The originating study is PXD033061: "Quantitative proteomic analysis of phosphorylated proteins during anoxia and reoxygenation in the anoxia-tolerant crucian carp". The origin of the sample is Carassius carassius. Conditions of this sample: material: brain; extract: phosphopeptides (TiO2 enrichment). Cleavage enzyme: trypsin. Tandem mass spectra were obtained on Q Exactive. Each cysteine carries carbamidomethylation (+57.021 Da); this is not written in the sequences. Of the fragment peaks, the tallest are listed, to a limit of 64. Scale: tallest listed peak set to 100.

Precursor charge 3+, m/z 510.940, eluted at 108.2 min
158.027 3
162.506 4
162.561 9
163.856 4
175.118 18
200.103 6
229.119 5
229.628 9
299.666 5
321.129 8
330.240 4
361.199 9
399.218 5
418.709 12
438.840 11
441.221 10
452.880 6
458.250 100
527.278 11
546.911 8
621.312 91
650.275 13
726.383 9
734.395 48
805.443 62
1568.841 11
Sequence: VEGLQAQALYPWR, 0.99
Modifications: none; Monoisotopic mass: 1529.7991 Da; Explained intensity: 80%; Bond coverage: 9 of 12; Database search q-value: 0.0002; Residues the ladder does not order: V1-E2, G3-L4, A6-Q7
Peak labels: y3 (458.250) | y4 (621.312) | y6 (805.443) | y5 (734.395) | y1 (175.118) | b5 (527.278) | y3-17 (441.221) | y3(2+) (229.628) | b7 (726.383) | y2 (361.199) | int. QA (200.103) | b4 (399.218) | b2 (229.119)